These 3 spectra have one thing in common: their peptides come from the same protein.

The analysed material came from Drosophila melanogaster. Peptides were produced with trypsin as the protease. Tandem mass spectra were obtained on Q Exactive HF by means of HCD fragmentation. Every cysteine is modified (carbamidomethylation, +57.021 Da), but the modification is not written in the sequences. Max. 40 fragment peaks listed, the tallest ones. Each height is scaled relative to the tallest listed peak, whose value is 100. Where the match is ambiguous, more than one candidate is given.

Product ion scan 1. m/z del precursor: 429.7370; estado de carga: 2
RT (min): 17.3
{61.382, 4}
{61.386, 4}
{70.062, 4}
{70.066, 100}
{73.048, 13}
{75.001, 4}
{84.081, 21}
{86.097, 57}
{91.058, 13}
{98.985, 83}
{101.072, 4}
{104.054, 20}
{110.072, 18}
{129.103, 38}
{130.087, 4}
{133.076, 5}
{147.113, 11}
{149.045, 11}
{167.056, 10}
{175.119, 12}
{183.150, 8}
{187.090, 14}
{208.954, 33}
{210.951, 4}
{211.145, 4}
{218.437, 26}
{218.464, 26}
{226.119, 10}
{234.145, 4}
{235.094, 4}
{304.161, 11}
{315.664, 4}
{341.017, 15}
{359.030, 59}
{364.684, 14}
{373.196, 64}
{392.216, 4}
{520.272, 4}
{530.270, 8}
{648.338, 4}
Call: LPQQSASK (0.99)
Assigned peaks:
70.066 → immonium P
84.081 → immonium K-NH3
86.097 → immonium L/I
101.072 → immonium Q
129.103 → y1-H2O
130.087 → y1-NH3
147.113 → y1
183.150 → a2
211.145 → b2
234.145 → y2
315.664 → y6-H2O^2+
364.684 → y7-NH3^2+
373.196 → y7^2+
392.216 → y4
520.272 → y5
648.338 → y6

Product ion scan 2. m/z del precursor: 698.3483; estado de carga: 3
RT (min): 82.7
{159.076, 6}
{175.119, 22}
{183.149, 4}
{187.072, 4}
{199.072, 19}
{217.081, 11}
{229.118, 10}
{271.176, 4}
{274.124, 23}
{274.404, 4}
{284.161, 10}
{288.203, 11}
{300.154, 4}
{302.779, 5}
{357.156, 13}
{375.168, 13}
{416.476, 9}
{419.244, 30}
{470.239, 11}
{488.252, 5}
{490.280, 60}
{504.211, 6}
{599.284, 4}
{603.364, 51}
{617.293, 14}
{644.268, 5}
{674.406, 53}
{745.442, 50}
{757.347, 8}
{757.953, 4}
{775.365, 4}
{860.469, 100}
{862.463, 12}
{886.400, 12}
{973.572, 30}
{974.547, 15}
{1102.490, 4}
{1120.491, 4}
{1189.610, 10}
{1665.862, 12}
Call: ICTIEGTESEIDAALAMIR (0.99)
Assigned peaks:
159.076 → internal GT
175.119 → y1
187.072 → internal EG
199.072 → internal ES-H2O
217.081 → internal ES
229.118 → internal ID
271.176 → y2-NH3
274.124 → b2
288.203 → y2
300.154 → internal IEG
357.156 → b3-H2O
375.168 → b3
419.244 → y3
470.239 → b4-H2O
488.252 → b4
490.280 → y4
504.211 → internal CTIE
599.284 → b5-H2O
603.364 → y5
617.293 → b5
674.406 → y6
745.442 → y7
757.347 → b7-H2O
775.365 → b7
860.469 → y8
886.400 → b8-H2O
1102.490 → b10-H2O
1120.491 → b10
1189.610 → y11

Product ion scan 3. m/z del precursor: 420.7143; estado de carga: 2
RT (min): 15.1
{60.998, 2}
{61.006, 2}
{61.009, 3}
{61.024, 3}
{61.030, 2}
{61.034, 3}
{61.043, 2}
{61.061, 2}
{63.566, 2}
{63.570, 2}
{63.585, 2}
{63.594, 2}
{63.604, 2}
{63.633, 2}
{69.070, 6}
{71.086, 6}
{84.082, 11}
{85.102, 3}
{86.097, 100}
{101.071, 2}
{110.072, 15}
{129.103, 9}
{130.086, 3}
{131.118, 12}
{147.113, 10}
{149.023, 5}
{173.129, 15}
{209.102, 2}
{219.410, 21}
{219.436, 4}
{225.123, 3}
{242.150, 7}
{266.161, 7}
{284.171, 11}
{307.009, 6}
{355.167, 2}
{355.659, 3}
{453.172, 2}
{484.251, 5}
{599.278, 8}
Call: IQDAEHK (0.95)
Assigned peaks:
84.082 → immonium K-NH3
86.097 → immonium L/I
101.071 → immonium Q
110.072 → immonium H
129.103 → y1-H2O
130.086 → y1-NH3
147.113 → y1
225.123 → b2-NH3
242.150 → b2
266.161 → y2-H2O
284.171 → y2
355.167 → y6-H2O^2+
355.659 → y6-NH3^2+
453.172 → internal DAEH
484.251 → y4
599.278 → y5

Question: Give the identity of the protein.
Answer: RE73736p (spoon, Q7KVW1).

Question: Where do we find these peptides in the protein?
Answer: LPQQSASK (88-95), IQDAEHK (158-164), ICTIEGTESEIDAALAMIR (356-374).

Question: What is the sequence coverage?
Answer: 6%, that is 34 of 607 residues.